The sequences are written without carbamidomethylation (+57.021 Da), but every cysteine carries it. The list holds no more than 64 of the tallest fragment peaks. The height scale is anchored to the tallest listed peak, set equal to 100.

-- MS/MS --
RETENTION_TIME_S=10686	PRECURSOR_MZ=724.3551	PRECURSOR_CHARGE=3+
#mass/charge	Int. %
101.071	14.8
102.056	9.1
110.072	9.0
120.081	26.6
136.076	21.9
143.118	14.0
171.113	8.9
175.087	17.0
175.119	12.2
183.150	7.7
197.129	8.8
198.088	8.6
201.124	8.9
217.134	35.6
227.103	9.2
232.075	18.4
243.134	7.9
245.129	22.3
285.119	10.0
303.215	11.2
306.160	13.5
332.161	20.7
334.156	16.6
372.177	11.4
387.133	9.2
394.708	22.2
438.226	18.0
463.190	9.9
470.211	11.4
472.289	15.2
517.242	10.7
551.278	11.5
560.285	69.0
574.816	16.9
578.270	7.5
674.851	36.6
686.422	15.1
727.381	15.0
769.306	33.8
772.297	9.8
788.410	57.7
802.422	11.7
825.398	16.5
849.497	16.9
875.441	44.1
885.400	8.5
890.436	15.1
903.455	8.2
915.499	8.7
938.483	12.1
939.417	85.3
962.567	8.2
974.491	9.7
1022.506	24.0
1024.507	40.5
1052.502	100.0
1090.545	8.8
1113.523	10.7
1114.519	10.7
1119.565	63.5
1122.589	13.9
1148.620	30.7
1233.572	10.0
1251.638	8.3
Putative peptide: [Gln->pyro-Glu]-QGDREAELGLPFSPLCDRK
Match confidence: high
Competing matches: none in contention
Modified residues: cyclisation to pyroglutamate on the N-terminus
Formula: C93H147N27O31S
Calculated monoisotopic mass: 2170.0477 Da
Protein match: Dual specificity calcium/calmodulin-dependent 3',5'-cyclic nucleotide phosphodiesterase 1C (PDE1C, Q14123)
Organism: Homo sapiens
Measured neutral mass: 2170.043 Da
Assigned peaks: {"101.071": "immonium Q", "102.056": "immonium E", "120.081": "immonium F", "143.118": "internal LG-28", "171.113": "internal LG", "217.134": "internal PF-28", "243.134": "internal EL", "245.129": "internal PF", "285.119": "b5^2+", "303.215": "y2", "332.161": "internal PFS", "394.708": "y6^2+", "438.226": "y7^2+", "470.211": "b9^2+", "551.278": "y9-18^2+", "560.285": "y9^2+", "578.270": "y4", "769.306": "b7", "788.410": "y6", "875.441": "y7", "939.417": "b9", "1022.506": "y8", "1024.507": "a10", "1052.502": "b10", "1119.565": "y9"}

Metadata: The sample originates from Homo sapiens. Recorded for this sample: material: cells; extract: HLA class I bound peptides (immunoprecipitation); fraction: SCX fraction 2. Which fragmentation method? HCD.